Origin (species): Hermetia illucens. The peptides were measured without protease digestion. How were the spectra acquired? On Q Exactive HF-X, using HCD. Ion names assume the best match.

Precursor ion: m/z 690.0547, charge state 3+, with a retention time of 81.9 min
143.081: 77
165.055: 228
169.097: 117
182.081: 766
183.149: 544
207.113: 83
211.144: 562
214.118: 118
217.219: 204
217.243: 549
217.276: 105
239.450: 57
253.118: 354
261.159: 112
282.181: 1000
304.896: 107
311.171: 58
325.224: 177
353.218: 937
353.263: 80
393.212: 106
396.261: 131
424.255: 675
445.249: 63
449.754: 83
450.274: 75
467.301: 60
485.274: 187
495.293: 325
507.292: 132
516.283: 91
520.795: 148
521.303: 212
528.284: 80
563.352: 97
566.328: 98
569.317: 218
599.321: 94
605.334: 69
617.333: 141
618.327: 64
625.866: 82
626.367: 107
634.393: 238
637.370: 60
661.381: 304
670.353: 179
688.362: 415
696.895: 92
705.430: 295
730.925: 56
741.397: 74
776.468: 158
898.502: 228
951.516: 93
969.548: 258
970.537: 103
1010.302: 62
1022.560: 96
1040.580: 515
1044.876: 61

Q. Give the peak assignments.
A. 143.081 -> AA internal, 169.097 -> b2, 182.081 -> y1, 183.149 -> PL-CO internal, 211.144 -> PL internal, 214.118 -> AAA internal, 253.118 -> y2, 282.181 -> b3, 311.171 -> AAAP internal, 325.224 -> a4, 353.218 -> b4, 424.255 -> PLAAA internal, 450.274 -> PLAAP internal, 516.283 -> b5, 563.352 -> PLAAPL internal, 599.321 -> b6-H2O, 605.334 -> y6, 617.333 -> b6, 670.353 -> b7-H2O, 688.362 -> b7, 898.502 -> b9, 951.516 -> b10-H2O, 969.548 -> b10, 1022.560 -> b11-H2O, 1040.580 -> b11

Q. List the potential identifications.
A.
1. APLAYTAPLAAPLAAAPIAAAY (99%)

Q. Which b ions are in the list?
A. b2, b3, b4, b5, b6, b7, b9, b10 and b11.

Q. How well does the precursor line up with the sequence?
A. The mass error is +0.9 ppm, as the calculated m/z is 690.0541.